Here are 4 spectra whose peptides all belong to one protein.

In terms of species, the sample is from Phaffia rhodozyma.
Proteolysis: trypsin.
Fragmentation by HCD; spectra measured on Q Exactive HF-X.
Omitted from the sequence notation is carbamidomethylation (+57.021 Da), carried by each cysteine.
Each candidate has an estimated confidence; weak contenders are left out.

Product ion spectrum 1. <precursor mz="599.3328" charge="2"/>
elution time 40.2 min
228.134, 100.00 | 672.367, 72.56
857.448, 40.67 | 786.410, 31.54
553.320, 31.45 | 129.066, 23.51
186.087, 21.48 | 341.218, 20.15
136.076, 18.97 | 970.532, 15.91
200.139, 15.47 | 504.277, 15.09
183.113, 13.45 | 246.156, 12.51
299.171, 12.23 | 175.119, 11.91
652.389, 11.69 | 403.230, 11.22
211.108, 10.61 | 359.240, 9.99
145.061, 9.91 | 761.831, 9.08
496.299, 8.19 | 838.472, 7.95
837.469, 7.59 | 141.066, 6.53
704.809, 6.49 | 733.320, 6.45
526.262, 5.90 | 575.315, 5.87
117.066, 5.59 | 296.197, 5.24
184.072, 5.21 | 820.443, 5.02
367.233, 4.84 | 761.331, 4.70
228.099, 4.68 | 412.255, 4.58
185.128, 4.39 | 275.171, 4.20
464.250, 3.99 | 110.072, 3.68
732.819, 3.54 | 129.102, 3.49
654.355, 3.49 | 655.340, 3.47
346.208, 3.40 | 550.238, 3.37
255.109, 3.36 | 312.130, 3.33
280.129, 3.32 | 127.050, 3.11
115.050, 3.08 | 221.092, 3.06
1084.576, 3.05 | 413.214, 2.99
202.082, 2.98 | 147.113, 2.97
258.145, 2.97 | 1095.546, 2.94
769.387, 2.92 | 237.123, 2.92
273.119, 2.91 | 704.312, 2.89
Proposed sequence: LNIANPATGAQK
Probability: 99%
Identified fragments: 129.066 [int. GA]; 129.102 [y1-H2O]; 147.113 [y1]; 185.128 [int. IA]; 186.087 [int. AN]; 200.139 [a2]; 211.108 [b2-NH3]; 228.134 [b2]; 258.145 [y2-NH3]; 275.171 [y2]; 299.171 [int. NIA]; 341.218 [b3]; 346.208 [y3]; 403.230 [y4]; 412.255 [b4]; 413.214 [int. NIAN]; 504.277 [y5]; 526.262 [int. PATGAQ]; 575.315 [y6]; 654.355 [y7-H2O]; 655.340 [y7-NH3]; 672.367 [y7]; 769.387 [y8-NH3]; 786.410 [y8]; 857.448 [y9]; 970.532 [y10]; 1084.576 [y11]

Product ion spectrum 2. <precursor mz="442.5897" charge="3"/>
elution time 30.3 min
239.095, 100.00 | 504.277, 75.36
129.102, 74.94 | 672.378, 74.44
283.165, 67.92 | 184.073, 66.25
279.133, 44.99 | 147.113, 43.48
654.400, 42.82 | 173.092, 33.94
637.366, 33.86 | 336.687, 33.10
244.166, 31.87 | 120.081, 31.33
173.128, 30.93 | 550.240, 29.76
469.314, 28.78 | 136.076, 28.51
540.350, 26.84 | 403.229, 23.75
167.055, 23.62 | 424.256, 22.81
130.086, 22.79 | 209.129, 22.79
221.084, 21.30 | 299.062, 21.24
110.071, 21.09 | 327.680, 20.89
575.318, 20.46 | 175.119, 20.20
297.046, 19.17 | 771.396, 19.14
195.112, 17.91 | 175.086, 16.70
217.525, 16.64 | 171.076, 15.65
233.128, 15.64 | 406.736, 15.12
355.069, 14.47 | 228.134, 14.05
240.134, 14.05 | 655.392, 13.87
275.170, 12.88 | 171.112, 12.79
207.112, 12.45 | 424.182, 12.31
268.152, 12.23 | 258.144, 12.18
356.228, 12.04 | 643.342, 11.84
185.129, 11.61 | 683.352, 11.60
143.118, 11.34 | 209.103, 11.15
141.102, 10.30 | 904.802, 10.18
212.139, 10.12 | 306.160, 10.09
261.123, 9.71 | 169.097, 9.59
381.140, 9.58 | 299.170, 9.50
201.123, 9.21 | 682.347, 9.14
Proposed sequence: KLNIANPATGAQK
Probability: 99%
Identified fragments: 129.102 [y1-H2O]; 130.086 [y1-NH3]; 147.113 [y1]; 258.144 [y2-NH3]; 275.170 [y2]; 299.170 [int. NIA]; 327.680 [y7-H2O^2+]; 336.687 [y7^2+]; 356.228 [b3]; 403.229 [y4]; 469.314 [b4]; 504.277 [y5]; 540.350 [b5]; 575.318 [y6]; 637.366 [b6-NH3]

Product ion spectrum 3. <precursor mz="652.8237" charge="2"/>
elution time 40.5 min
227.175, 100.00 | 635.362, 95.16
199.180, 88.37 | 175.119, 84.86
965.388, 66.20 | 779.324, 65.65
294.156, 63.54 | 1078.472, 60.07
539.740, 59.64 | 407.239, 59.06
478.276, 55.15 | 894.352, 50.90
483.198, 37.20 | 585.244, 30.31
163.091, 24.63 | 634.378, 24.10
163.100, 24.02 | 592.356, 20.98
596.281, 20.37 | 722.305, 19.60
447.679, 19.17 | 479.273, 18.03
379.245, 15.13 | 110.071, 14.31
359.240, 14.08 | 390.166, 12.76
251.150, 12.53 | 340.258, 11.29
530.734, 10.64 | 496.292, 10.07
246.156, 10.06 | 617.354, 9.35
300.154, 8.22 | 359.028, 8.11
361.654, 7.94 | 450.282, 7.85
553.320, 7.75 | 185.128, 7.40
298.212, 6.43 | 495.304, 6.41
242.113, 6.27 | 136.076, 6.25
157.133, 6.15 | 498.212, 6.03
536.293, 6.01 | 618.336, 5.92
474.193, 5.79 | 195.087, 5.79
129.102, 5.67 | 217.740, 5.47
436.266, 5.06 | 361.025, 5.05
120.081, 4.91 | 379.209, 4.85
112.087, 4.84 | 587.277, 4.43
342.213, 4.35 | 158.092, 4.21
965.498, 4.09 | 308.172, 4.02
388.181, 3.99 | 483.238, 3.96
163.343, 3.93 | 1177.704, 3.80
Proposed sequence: LLLADGHSCYR
Probability: 99%
Identified fragments: 110.071 [imm. H]; 112.087 [imm. R-NH3]; 136.076 [imm. Y]; 157.133 [int. LA-CO]; 158.092 [y1-NH3]; 175.119 [y1]; 185.128 [int. LA]; 195.087 [int. GH]; 199.180 [a2]; 227.175 [b2]; 298.212 [int. LLA]; 300.154 [int. LAD]; 340.258 [b3]; 361.654 [y5^2+]; 390.166 [y6^2+]; 447.679 [y7^2+]; 474.193 [y8-H2O^2+]; 483.198 [y8^2+]; 498.212 [y3]; 530.734 [y9-H2O^2+]; 539.740 [y9^2+]; 585.244 [y4]; 587.277 [y10-H2O^2+]; 596.281 [y10^2+]; 722.305 [y5]; 779.324 [y6]; 894.352 [y7]; 965.388 [y8]; 1078.472 [y9]

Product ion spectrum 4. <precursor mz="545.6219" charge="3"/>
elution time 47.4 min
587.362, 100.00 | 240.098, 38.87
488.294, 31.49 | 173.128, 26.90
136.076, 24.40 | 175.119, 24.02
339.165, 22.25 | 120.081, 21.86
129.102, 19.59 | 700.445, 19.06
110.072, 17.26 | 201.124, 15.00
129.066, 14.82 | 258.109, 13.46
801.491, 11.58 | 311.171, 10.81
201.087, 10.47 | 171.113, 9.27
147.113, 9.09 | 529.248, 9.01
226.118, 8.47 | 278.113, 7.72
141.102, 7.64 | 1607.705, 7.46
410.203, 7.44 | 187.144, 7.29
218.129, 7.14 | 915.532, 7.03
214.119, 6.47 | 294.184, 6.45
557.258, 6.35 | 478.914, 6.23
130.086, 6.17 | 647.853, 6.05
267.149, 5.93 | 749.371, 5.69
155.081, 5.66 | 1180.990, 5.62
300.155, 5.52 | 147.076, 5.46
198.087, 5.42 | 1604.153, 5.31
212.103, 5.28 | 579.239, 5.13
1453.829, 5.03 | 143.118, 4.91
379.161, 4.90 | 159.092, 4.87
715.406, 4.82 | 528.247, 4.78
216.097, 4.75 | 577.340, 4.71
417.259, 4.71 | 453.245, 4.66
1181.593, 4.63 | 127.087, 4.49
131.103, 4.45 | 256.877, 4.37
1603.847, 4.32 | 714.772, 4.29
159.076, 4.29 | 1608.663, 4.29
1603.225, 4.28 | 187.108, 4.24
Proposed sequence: EQVAEYNTIVAK[GG]R
Probability: 99%
Identified fragments: 136.076 [imm. Y]; 143.118 [int. VA-CO]; 171.113 [int. VA]; 175.119 [y1]; 198.087 [int. NT-H2O]; 201.087 [int. AE]; 216.097 [int. NT]; 240.098 [b2-H2O]; 258.109 [b2]; 278.113 [int. YN]; 294.184 [y4^2+]; 300.155 [int. VAE]; 339.165 [b3-H2O]; 379.161 [int. YNT]; 410.203 [b4-H2O]; 417.259 [y2]; 488.294 [y3]; 557.258 [b5]; 587.362 [y4]; 700.445 [y5]; 801.491 [y6]; 915.532 [y7]

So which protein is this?
40S ribosomal protein S6 (A0A0F7SYU1).

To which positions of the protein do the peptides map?
KLNIANPATGAQK (2-14), LNIANPATGAQK (3-14), LLLADGHSCYR (75-85), EQVAEYNTIVAKR (206-218).

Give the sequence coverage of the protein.
Of the 243 residues in the protein, the peptides cover 37, or 15%.